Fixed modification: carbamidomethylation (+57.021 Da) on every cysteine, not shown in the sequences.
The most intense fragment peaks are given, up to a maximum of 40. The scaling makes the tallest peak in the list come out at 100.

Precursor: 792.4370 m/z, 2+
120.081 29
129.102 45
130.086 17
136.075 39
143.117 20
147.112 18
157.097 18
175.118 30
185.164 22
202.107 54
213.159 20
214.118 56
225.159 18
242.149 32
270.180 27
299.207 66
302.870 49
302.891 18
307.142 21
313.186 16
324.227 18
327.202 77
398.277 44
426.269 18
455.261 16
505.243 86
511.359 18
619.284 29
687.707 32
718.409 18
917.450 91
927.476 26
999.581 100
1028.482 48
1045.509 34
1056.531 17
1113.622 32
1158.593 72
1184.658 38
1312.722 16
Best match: GVGLVLQGLQNPTCK (confidence 90%)
Chemical formula: C68H118N20O21S | Explained intensity: 58% | Cleavages seen: 10 of 14 | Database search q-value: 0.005 | Protein's organism: Mus musculus | Precursor neutral mass: 1582.859 Da | Cleavage: one end was not made by the enzyme
Fragment ions: 129.102 [a2]; 130.086 [y1-17]; 147.112 [y1]; 157.097 [b2]; 185.164 [int. LV-28]; 213.159 [int. LV]; 214.118 [b3]; 242.149 [int. LQ]; 270.180 [int. VGL]; 299.207 [a4]; 307.142 [y2]; 327.202 [b4]; 398.277 [a5]; 426.269 [b5]; 505.243 [y4]; 619.284 [y5]; 917.450 [y8]; 1028.482 [y9-17]; 1045.509 [y9]; 1158.593 [y10]

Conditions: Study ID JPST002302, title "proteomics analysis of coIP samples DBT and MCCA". Sample source (organism): Mus musculus. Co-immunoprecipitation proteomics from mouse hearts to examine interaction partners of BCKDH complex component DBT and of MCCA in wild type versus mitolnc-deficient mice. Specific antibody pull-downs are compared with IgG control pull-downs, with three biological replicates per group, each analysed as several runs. Proteolysis was carried out with trypsin. Acquisition: HCD on Q Exactive.